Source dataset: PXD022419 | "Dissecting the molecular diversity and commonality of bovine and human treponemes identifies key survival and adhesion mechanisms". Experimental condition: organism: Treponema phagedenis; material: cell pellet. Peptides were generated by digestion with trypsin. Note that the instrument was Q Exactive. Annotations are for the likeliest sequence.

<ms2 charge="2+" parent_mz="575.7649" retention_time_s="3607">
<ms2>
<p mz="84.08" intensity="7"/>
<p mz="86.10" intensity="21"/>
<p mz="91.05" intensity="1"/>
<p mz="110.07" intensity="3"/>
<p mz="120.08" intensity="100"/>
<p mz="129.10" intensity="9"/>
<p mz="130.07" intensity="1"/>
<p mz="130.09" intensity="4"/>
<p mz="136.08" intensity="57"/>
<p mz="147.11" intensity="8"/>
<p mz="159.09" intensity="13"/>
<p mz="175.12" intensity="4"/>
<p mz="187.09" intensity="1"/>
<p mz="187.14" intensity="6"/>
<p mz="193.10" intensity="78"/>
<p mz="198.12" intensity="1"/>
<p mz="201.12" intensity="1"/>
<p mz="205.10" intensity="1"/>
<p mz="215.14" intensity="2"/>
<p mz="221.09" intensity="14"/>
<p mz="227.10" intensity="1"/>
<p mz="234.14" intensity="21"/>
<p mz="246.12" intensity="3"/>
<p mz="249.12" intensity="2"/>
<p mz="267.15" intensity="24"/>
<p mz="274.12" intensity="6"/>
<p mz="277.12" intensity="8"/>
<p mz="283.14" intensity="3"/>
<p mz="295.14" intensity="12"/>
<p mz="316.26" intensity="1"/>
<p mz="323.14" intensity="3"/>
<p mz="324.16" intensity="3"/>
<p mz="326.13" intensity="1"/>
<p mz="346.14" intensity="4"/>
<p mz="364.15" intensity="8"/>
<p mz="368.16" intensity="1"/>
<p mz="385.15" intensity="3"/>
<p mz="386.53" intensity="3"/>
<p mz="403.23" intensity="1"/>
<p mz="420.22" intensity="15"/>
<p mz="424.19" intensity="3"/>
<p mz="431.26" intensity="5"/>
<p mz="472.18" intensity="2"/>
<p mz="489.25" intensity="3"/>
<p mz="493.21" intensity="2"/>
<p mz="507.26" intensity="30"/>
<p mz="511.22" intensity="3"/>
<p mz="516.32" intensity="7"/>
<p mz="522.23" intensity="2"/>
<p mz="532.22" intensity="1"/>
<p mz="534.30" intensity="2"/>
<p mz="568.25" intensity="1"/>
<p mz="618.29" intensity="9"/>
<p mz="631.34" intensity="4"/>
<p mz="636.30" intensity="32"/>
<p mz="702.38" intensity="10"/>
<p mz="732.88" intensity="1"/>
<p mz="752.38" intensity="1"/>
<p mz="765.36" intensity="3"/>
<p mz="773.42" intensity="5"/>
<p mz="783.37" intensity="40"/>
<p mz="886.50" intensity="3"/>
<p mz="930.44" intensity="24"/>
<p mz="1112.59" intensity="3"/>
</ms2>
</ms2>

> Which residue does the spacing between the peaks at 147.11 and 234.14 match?
Gap of 87.03 observed, consistent with residue mass 87.03 for serine (S).

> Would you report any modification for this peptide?
Negative.

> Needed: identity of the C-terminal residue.
The residue is lysine (K).

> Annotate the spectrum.
* 147.11 = y(1) +K
* 234.14 = y(2) +S
* 420.22 = y(3) +W
* 507.26 = y(4) +S
* 636.30 = y(5) +E
* 783.37 = y(6) +F
* 930.44 = y(7) +F
* 221.09 = b(2) +GY
* 368.16 = b(3) +F
* 129.10 = y(1)-H2O
* 130.09 = y(1)-NH3
* 489.25 = y(4)-H2O
* 618.29 = y(5)-H2O
* 765.36 = y(6)-H2O
* 193.10 = a(2)
* 246.12 = internal-SW-CO
* 249.12 = internal-FE-CO
* 267.15 = internal-FF-CO
* 274.12 = internal-SW
* 277.12 = internal-FE
* 295.14 = internal-FF
* 346.14 = internal-FES-H2O
* 364.15 = internal-FES
* 424.19 = internal-FFE
* 511.22 = internal-FFES
* 84.08 = imm. K-NH3
* 120.08 = imm. F
* 136.08 = imm. Y
* 159.09 = imm. W

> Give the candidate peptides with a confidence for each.
GYFFESWSK
Confidence: almost certain, 99%
Also possible: none in contention
Probable co-eluting peptide: TLAQTPPELAADIVER, 3+, precursor 575.31. Ions: y(1) 175.12, b(2) 215.14, y(3) 403.23, y(4) 516.32, y(5) 631.34, y(6) 702.38, y(7) 773.42, y(8) 886.50, y(10) 1112.59